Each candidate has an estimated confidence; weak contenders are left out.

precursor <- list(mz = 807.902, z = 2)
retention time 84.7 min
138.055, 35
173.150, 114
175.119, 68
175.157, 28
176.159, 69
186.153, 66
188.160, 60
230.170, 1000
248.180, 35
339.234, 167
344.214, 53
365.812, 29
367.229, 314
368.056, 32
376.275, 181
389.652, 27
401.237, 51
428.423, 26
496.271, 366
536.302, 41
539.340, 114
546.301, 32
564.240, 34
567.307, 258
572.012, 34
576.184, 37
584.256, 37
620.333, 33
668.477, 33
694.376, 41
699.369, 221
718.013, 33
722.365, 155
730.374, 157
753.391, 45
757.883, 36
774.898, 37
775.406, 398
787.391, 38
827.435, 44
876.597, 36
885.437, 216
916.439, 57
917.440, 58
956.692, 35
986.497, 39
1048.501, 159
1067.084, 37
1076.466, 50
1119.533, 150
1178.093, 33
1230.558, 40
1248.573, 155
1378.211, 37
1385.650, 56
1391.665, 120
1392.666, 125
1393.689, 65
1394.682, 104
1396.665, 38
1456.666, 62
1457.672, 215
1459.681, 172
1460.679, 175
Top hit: [+229.1629]-HEAYGEC[+57.0215]YK[+229.1629]
Est. probability: 0.99
Mods: a TMT 6/10/11-plex tag on the N-terminus, carbamidomethylation on C7 and a TMT 6/10/11-plex tag on K9 | Chemical formula: C66[13C]8H109N15[15N]2O21S | Theoretical neutral mass: 1613.7914 Da | Intensity explained: 54% | Protein: Collagen alpha-2(VI) chain (COL6A2, P12110) | Organism: Homo sapiens | Neutral mass: 1613.789 Da
Peaks accounted for:
m/z 376.275: y1
m/z 539.340: y2
m/z 699.369: y3
m/z 885.437: y5
m/z 1048.501: y6
m/z 1119.533: y7
m/z 1248.573: y8
m/z 367.229: b1
m/z 496.271: b2
m/z 567.307: b3
m/z 730.374: b4
m/z 787.391: b5
m/z 916.439: b6
m/z 1076.466: b7
m/z 1230.558: y8-18
m/z 339.234: a1
m/z 230.170: tag ion
m/z 917.440: b6 iso1

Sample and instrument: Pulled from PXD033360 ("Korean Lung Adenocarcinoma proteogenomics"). The material is from Homo sapiens. Conditions of this sample: material: lung tissue; clinical group: never-smoker lung adenocarcinoma without EGFR or ALK alteration; extract: tryptic peptides, high-pH reversed-phase fraction, global proteome; fraction: 2. The protein sample was treated with trypsin for digestion. Mass spectrometer Q Exactive, fragmentation HCD.